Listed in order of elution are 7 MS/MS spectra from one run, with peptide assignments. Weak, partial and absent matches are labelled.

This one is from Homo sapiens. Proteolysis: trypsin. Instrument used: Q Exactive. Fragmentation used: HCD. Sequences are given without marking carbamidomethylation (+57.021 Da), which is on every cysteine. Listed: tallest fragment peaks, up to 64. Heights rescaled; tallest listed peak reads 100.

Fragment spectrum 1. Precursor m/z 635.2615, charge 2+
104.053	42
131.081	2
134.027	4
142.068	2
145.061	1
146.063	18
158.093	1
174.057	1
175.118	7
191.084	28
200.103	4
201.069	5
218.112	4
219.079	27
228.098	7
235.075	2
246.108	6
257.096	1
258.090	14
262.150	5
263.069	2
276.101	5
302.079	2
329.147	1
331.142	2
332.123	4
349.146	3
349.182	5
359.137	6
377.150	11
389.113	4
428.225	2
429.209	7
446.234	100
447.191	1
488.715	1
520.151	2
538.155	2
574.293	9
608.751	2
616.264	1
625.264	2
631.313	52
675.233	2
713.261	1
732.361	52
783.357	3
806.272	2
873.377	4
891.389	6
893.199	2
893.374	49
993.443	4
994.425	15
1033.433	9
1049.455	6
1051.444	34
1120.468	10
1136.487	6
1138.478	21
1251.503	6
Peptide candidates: not identified

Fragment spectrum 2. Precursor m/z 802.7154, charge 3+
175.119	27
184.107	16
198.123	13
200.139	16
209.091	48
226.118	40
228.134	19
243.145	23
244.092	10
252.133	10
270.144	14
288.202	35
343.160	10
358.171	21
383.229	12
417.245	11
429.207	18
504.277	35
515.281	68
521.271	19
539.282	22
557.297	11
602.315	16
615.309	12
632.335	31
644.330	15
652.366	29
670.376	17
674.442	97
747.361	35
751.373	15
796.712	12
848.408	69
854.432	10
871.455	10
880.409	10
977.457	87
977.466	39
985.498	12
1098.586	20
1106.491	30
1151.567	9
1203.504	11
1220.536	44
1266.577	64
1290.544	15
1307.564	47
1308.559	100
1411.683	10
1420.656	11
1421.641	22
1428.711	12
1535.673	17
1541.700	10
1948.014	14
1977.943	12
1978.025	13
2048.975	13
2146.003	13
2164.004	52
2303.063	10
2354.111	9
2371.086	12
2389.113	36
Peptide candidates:
  NKDASKNLNLSN[+0.9840]EETDQSEIR (prob. 65%)
  NKDASKNLNLSNEETDQSEIR as its M+1 isotope (prob. 15%)
A deamidated peptide is hard to tell from a heavier isotope of the unmodified one.
Assignments, taking the likeliest candidate:
175.119	27	y1
184.107	16	none
198.123	13	none
200.139	16	int NL-CO
209.091	48	none
226.118	40	b2-NH3
228.134	19	int NL
243.145	23	b2
244.092	10	int DQ
252.133	10	none
270.144	14	none
288.202	35	y2
343.160	10	none
358.171	21	b3
383.229	12	none
417.245	11	y3
429.207	18	b4
504.277	35	y4
515.281	68	none
521.271	19	none
539.282	22	none
557.297	11	none
602.315	16	none
615.309	12	y5-NH3
632.335	31	y5
644.330	15	b6
652.366	29	none
670.376	17	none
674.442	97	none
747.361	35	y6
751.373	15	none
796.712	12	p-H2O(3+)
848.408	69	y7
854.432	10	b8-NH3
871.455	10	b8
880.409	10	none
977.457	87	y8
977.466	39	none
985.498	12	b9
1098.586	20	b10
1106.491	30	y9
1151.567	9	none
1203.504	11	y10-H2O
1220.536	44	none
1266.577	64	none
1290.544	15	y11-H2O
1307.564	47	none
1308.559	100	y11
1411.683	10	b13-H2O
1420.656	11	none
1421.641	22	y12
1428.711	12	none
1535.673	17	y13
1541.700	10	b14-NH3
1948.014	14	none
1977.943	12	y17
1978.025	13	none
2048.975	13	y18
2146.003	13	y19-H2O
2164.004	52	y19
2303.063	10	none
2354.111	9	none
2371.086	12	none
2389.113	36	none

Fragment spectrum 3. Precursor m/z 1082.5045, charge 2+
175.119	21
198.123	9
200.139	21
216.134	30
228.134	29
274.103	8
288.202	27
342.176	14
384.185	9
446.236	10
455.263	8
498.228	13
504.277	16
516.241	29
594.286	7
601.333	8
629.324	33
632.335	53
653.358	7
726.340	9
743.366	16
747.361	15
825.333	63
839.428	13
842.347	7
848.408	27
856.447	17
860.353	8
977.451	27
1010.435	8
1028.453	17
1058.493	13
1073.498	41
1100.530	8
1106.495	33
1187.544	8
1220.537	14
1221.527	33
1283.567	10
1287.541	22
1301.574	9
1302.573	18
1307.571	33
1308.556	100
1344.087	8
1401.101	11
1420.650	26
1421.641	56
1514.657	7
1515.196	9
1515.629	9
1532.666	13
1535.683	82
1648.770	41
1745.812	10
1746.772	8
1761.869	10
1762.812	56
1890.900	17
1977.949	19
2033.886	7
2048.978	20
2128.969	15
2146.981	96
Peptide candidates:
  DASKNLNLSN[+0.9840]EETDQSEIR (prob. 95%)
Assignments:
175.119	21	y1
198.123	9	int SK-H2O
200.139	21	int NL-CO
216.134	30	int SK
228.134	29	int NL
274.103	8	b3
288.202	27	y2
342.176	14	int NLN
384.185	9	b4-H2O
446.236	10	none
455.263	8	int NLNL
498.228	13	b5-H2O
504.277	16	y4
516.241	29	b5
594.286	7	b11(2+)
601.333	8	a6
629.324	33	b6
632.335	53	y5
653.358	7	none
726.340	9	b7-NH3
743.366	16	b7
747.361	15	y6
825.333	63	none
839.428	13	b8-NH3
842.347	7	none
848.408	27	y7
856.447	17	b8
860.353	8	none
977.451	27	y8
1010.435	8	none
1028.453	17	none
1058.493	13	none
1073.498	41	p-H2O(2+)
1100.530	8	none
1106.495	33	y9
1187.544	8	b11
1220.537	14	none
1221.527	33	y10
1283.567	10	none
1287.541	22	none
1301.574	9	none
1302.573	18	none
1307.571	33	none
1308.556	100	y11
1344.087	8	none
1401.101	11	none
1420.650	26	none
1421.641	56	y12
1514.657	7	b14-H2O
1515.196	9	none
1515.629	9	b14-NH3
1532.666	13	b14
1535.683	82	y13
1648.770	41	y14
1745.812	10	none
1746.772	8	none
1761.869	10	none
1762.812	56	y15
1890.900	17	y16
1977.949	19	y17
2033.886	7	none
2048.978	20	y18
2128.969	15	none
2146.981	96	none

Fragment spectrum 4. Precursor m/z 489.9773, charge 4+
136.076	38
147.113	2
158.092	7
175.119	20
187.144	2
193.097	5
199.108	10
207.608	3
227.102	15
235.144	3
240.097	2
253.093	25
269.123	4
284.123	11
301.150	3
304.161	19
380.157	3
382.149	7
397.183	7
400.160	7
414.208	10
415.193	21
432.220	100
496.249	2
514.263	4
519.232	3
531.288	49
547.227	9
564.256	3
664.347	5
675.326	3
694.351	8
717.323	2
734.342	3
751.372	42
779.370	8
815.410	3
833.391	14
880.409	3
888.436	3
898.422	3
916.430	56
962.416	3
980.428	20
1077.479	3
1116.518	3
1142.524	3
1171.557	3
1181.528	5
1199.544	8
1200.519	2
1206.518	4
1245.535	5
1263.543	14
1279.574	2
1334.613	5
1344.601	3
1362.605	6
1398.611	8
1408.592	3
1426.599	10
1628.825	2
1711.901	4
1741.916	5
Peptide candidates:
  HDFFKSAM[+15.9949]PEGYVQER (prob. 99%)
Assignments:
136.076	38	immonium Y
147.113	2	none
158.092	7	y1-NH3
175.119	20	y1
187.144	2	none
193.097	5	none
199.108	10	int PE-CO
207.608	3	y3-H2O(2+)
227.102	15	int PE
235.144	3	none
240.097	2	none
253.093	25	b2
269.123	4	none
284.123	11	int PEG
301.150	3	none
304.161	19	y2
380.157	3	none
382.149	7	b3-H2O
397.183	7	none
400.160	7	b3
414.208	10	y3-H2O
415.193	21	y3-NH3
432.220	100	y3
496.249	2	none
514.263	4	y4-NH3
519.232	3	a4
531.288	49	y4
547.227	9	b4
564.256	3	none
664.347	5	none
675.326	3	b5
694.351	8	y5
717.323	2	none
734.342	3	y6-NH3
751.372	42	y6
779.370	8	y13(2+)
815.410	3	none
833.391	14	b7
880.409	3	y7
888.436	3	none
898.422	3	none
916.430	56	b8-CH4SO
962.416	3	b8-H2O
980.428	20	b8
1077.479	3	b9
1116.518	3	none
1142.524	3	b10-CH4SO
1171.557	3	none
1181.528	5	none
1199.544	8	b11-CH4SO
1200.519	2	none
1206.518	4	b10
1245.535	5	b11-H2O
1263.543	14	b11
1279.574	2	none
1334.613	5	none
1344.601	3	none
1362.605	6	b12-CH4SO
1398.611	8	a12
1408.592	3	b12-H2O
1426.599	10	b12
1628.825	2	none
1711.901	4	none
1741.916	5	none

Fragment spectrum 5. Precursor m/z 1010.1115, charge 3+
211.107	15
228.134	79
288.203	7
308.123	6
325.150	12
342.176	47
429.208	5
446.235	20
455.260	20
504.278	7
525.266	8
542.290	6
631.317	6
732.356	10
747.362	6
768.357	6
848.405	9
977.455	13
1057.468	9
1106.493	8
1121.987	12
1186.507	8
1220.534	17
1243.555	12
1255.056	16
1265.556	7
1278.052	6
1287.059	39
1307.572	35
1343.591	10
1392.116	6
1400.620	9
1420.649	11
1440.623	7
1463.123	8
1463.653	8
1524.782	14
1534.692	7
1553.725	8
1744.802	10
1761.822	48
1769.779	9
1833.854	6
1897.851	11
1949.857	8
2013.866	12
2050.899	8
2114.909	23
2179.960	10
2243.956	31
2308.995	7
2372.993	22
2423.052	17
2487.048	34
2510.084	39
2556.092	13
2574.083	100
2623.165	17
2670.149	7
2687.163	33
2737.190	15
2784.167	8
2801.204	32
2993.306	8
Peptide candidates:
  NLNLSNEETDQSEIRM[+15.9949]SGTCTGQPSSR as its M+1 isotope (prob. 85%)
  NLNLSN[+0.9840]EETDQSEIRM[+15.9949]SGTCTGQPSSR (prob. 5%)
A deamidated peptide is hard to tell from a heavier isotope of the unmodified one.
Assignments, taking the likeliest candidate:
211.107	15	b2-NH3
228.134	79	b2
288.203	7	none
308.123	6	none
325.150	12	b3-NH3
342.176	47	b3
429.208	5	y4-NH3
446.235	20	y4
455.260	20	b4
504.278	7	none
525.266	8	b5-NH3
542.290	6	b5
631.317	6	y6
732.356	10	y7
747.362	6	none
768.357	6	b7-NH3
848.405	9	none
977.455	13	none
1057.468	9	y19(2+)
1106.493	8	none
1121.987	12	y20(2+)
1186.507	8	y21(2+)
1220.534	17	y12-CH4SO
1243.555	12	none
1255.056	16	none
1265.556	7	none
1278.052	6	y23-H2O(2+)
1287.059	39	y23(2+)
1307.572	35	none
1343.591	10	y24(2+)
1392.116	6	y25-NH3(2+)
1400.620	9	y25(2+)
1420.649	11	none
1440.623	7	y13
1463.123	8	none
1463.653	8	none
1524.782	14	none
1534.692	7	none
1553.725	8	y14
1744.802	10	none
1761.822	48	none
1769.779	9	y16
1833.854	6	y17-CH4SO
1897.851	11	y17
1949.857	8	none
2013.866	12	none
2050.899	8	none
2114.909	23	none
2179.960	10	none
2243.956	31	none
2308.995	7	none
2372.993	22	none
2423.052	17	none
2487.048	34	none
2510.084	39	none
2556.092	13	y23-NH3
2574.083	100	none
2623.165	17	none
2670.149	7	none
2687.163	33	none
2737.190	15	none
2784.167	8	none
2801.204	32	none
2993.306	8	none

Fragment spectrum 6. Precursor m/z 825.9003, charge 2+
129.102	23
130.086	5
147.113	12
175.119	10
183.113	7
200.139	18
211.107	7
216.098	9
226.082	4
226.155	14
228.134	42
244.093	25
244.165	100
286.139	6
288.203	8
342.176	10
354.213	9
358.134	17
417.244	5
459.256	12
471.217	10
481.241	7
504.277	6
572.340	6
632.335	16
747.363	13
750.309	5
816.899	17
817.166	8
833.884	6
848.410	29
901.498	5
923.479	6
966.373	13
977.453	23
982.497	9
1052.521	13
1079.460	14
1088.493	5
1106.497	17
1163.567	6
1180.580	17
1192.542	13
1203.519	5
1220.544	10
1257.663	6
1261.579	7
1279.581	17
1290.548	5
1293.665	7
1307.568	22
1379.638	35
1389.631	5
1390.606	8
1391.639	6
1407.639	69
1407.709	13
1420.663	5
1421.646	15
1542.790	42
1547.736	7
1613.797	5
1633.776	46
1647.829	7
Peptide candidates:
  NENLQESEILSQPK plus a sodium ion in place of a proton (+21.982 Da), site not determined (prob. 90%)
Assignments:
129.102	23	y1-H2O
130.086	5	y1-NH3
147.113	12	y1
175.119	10	none
183.113	7	none
200.139	18	int NL-CO
211.107	7	none
216.098	9	a2
226.082	4	b2-H2O
226.155	14	y2-H2O
228.134	42	int NL
244.093	25	b2
244.165	100	y2
286.139	6	none
288.203	8	none
342.176	10	none
354.213	9	y3-H2O
358.134	17	b3
417.244	5	none
459.256	12	y4
471.217	10	b4
481.241	7	none
504.277	6	none
572.340	6	y5
632.335	16	none
747.363	13	none
750.309	5	b6
816.899	17	p-H2O(2+)
817.166	8	none
833.884	6	none
848.410	29	none
901.498	5	y8
923.479	6	none
966.373	13	b8
977.453	23	none
982.497	9	none
1052.521	13	y9
1079.460	14	b9
1088.493	5	none
1106.497	17	none
1163.567	6	none
1180.580	17	y10
1192.542	13	b10
1203.519	5	none
1220.544	10	none
1257.663	6	none
1261.579	7	none
1279.581	17	b11
1290.548	5	none
1293.665	7	y11
1307.568	22	none
1379.638	35	a12
1389.631	5	b12-H2O
1390.606	8	b12-NH3
1391.639	6	none
1407.639	69	b12
1407.709	13	y12
1420.663	5	none
1421.646	15	none
1542.790	42	none
1547.736	7	none
1613.797	5	none
1633.776	46	none
1647.829	7	none

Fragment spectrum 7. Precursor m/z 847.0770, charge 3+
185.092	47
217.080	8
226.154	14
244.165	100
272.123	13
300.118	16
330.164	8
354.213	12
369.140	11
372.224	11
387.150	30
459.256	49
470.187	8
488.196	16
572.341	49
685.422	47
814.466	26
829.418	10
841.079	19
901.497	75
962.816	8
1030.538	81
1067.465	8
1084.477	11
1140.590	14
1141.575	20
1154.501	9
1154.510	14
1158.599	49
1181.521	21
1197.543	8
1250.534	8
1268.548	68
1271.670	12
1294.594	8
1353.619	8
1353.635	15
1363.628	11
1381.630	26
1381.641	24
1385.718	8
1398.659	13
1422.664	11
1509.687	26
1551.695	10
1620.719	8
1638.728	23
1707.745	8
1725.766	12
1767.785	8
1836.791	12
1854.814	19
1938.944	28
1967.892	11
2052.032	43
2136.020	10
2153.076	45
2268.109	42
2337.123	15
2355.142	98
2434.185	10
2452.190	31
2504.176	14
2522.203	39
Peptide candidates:
  SPSDTLD[-18.0106]GRNENLQESEILSQPK (prob. 80%)
Assignments:
185.092	47	b2
217.080	8	int DT
226.154	14	y2-H2O
244.165	100	y2
272.123	13	b3
300.118	16	int PSD
330.164	8	int DTL
354.213	12	y3-H2O
369.140	11	b4-H2O
372.224	11	y3
387.150	30	b4
459.256	49	y4
470.187	8	b5-H2O
488.196	16	b5
572.341	49	y5
685.422	47	y6
814.466	26	y7
829.418	10	none
841.079	19	p-H2O(3+)
901.497	75	y8
962.816	8	none
1030.538	81	y9
1067.465	8	none
1084.477	11	none
1140.590	14	y10-H2O
1141.575	20	y10-NH3
1154.501	9	none
1154.510	14	b11
1158.599	49	y10
1181.521	21	none
1197.543	8	none
1250.534	8	b12-H2O
1268.548	68	b12
1271.670	12	y11
1294.594	8	none
1353.619	8	none
1353.635	15	a13
1363.628	11	b13-H2O
1381.630	26	b13
1381.641	24	none
1385.718	8	y12
1398.659	13	none
1422.664	11	none
1509.687	26	b14
1551.695	10	none
1620.719	8	b15-H2O
1638.728	23	b15
1707.745	8	b16-H2O
1725.766	12	b16
1767.785	8	none
1836.791	12	b17-H2O
1854.814	19	b17
1938.944	28	y17
1967.892	11	b18
2052.032	43	y18
2136.020	10	none
2153.076	45	y19
2268.109	42	y20
2337.123	15	y21-H2O
2355.142	98	y21
2434.185	10	y22-H2O
2452.190	31	y22
2504.176	14	none
2522.203	39	none